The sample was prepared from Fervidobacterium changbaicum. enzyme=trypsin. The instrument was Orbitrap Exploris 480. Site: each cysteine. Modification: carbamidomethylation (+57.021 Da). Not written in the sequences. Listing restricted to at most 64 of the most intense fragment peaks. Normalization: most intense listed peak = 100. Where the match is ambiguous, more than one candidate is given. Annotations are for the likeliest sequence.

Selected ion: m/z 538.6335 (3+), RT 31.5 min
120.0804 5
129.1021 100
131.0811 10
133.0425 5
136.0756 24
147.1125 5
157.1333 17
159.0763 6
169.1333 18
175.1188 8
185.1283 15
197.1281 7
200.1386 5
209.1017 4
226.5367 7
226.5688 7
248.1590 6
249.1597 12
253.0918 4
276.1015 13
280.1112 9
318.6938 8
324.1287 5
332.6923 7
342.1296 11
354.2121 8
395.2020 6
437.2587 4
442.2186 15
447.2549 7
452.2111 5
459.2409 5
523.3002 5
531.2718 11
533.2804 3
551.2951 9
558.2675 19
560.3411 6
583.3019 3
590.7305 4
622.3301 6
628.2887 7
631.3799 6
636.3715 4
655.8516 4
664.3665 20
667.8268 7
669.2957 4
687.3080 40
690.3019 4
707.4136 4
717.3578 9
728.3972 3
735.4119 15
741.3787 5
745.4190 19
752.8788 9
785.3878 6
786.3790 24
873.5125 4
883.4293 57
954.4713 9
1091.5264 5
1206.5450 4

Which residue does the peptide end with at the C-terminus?
Lysine (K)

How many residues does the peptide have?
It has 15 residues.

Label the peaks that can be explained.
147.1125: y1 | 248.1590: y2 | 447.2549: y4 | 560.3411: y5 | 631.3799: y6 | 745.4190: y7 | 873.5125: y8 | 437.2587: y8++ | 664.3665: y12++ | 159.0763: b2 | 628.2887: b6 | 741.3787: b7 | 129.1021: y1-H2O | 728.3972: y7-NH3 | 655.8516: y12-NH3++ | 131.0811: a2

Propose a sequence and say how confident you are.
SAKPEDIKNALAQTK
Probability: 0.99
Alternative assignments: none found

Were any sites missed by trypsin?
1 found, after K8.